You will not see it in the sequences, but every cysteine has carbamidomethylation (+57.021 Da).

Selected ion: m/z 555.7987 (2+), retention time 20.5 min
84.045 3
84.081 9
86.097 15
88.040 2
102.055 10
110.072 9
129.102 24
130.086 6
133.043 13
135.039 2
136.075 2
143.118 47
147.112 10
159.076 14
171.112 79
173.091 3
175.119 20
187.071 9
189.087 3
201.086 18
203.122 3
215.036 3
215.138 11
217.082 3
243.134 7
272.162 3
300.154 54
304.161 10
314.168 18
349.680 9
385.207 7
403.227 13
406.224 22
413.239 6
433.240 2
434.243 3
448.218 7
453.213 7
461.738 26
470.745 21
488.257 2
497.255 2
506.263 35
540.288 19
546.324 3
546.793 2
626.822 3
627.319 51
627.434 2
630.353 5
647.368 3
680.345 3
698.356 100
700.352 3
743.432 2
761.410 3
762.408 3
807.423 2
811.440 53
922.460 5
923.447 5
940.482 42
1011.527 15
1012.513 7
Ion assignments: 175.12 y1; 304.16 y2; 403.23 y3; 540.29 y4; 627.32 y5; 698.36 y6; 349.68 y6²⁺; 811.44 y7; 406.22 y7²⁺; 940.48 y8; 470.75 y8²⁺; 1011.53 y9; 506.26 y9²⁺; 171.11 b2; 300.15 b3; 413.24 b4; 680.35 y6-H2O; 461.74 y8-H2O²⁺; 497.26 y9-H2O²⁺; 143.12 a2; 272.16 a3; 546.79 prec-H2O²⁺; 159.08 internal-AS; 173.09 internal-AE-CO; 201.09 internal-AE; 215.14 internal-EL-CO; 243.13 internal-EL; 314.17 internal-AEL; 385.21 internal-AELA; 84.05 Imm-E-H2O; 86.10 Imm-L/I; 102.06 Imm-E; 110.07 Imm-H
Matches:
* VAELASHVER [confident]
Molecular formula: C47H79N15O16
Theoretical neutral mass: 1109.5829 Da
Bonds covered: 9 of 9
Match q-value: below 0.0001
Source protein: Thioredoxin domain-containing protein 9 (A0A7M7QD02)
Position in protein: 9-18
Protein's organism: Nasonia vitripennis
Order not fixed by the main ion series: none
Probably mixed in: DACNTLTNAK, 2+, precursor 554.26. Ions: 147.11 y1; 187.07 b2; 433.24 y4; 546.32 y5; 647.37 y6; 761.41 y7

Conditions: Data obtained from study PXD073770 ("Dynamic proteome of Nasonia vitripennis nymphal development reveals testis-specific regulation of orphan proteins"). The biological material was derived from Nasonia vitripennis. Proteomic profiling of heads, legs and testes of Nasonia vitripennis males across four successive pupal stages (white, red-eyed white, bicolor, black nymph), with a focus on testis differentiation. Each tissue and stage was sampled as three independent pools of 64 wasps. The digest was prepared with trypsin. Measured on Q Exactive HF.